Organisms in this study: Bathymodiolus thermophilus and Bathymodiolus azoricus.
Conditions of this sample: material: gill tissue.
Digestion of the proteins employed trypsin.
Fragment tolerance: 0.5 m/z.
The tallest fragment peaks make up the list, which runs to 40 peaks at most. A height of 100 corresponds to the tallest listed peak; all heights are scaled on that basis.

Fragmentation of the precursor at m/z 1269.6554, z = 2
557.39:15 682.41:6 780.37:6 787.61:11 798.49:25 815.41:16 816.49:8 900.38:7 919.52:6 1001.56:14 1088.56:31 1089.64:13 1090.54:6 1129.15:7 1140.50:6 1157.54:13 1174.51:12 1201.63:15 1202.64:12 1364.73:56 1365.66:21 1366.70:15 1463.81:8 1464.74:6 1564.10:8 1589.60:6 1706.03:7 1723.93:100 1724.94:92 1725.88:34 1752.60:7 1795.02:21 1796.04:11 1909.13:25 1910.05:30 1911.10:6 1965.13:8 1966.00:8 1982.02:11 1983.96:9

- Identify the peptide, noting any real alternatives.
  NSSIEVNAPYVYLSTLTEPLAEK
Conf.: 0.99
Other candidates: none

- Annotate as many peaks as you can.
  {"557.39": "y5", "787.61": "y7", "798.49": "b8-NH3", "815.41": "b8", "816.49": "b8 isotope", "900.38": "y8", "1001.56": "y9", "1088.56": "y10", "1089.64": "y10 isotope", "1157.54": "b11-NH3", "1174.51": "b11", "1201.63": "y11", "1202.64": "y11 isotope", "1364.73": "y12", "1365.66": "y12 isotope", "1463.81": "y13", "1464.74": "y13 isotope", "1706.03": "y15-H2O", "1723.93": "y15", "1724.94": "y15 isotope", "1795.02": "y16", "1796.04": "y16 isotope", "1909.13": "y17", "1910.05": "y17 isotope", "1982.02": "b18"}

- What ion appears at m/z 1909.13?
  You are looking at y17 at m/z 1909.13, which corresponds to the last 17 residues (NAPYVYLSTLTEPLAEK), charge 1+.

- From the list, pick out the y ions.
  y5, y7, y8, y9, y10, y11, y12, y13, y15, y16 and y17.

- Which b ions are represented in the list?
  b8, b11 and b18.